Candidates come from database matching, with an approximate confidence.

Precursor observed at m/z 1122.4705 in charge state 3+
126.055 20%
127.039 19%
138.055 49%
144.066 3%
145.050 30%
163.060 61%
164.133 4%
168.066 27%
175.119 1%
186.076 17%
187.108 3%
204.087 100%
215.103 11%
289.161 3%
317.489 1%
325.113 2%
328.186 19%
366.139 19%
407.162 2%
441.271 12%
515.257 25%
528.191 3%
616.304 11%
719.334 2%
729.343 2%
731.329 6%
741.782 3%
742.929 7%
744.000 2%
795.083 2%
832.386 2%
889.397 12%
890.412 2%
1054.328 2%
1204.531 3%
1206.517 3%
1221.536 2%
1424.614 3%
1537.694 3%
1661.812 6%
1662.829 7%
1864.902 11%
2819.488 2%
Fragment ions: y1 = 175.119 | y2 = 289.161 | y4 = 515.257 | y5 = 616.304 | y6 = 731.329 | y7 = 832.386 | y8 = 889.397 | b2 = 215.103 | b3 = 328.186 | b4 = 441.271 | y11-NH3 = 1204.531 | a2 = 187.108 | ox HexNAc fragment = 138.055 | ox HexNAc fragment = 144.066 | ox HexNAc-2H2O = 168.066 | ox HexNAc-H2O = 186.076 | ox HexNAc = 204.087 | ox HexHexNAc = 366.139 | ox Hex2HexNAc = 528.191 | Y0 = 1661.812 | Y1 = 1864.902 | Y0 iso1 = 1662.829
Possible identities:
1. DVIIFAN(HexNAc2Hex8)GTDTPENR isolated at M+1 (90%)
Mods: an N-glycan of composition HexNAc2Hex8 on N7 | Matched intensity: 67% | Bond coverage: 10 of 14 | Stretches of unproven order: D1-V2, F5-N7, P12-E13

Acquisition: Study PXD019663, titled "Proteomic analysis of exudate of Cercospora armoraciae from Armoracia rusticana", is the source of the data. Biological source: Cercospora armoraciae. Conditions of this sample: material: hyphal exudate droplets; medium: potato dextrose agar; time: 20 days growth. Digestion of the proteins employed trypsin. MS/MS acquired on Orbitrap Fusion Lumos.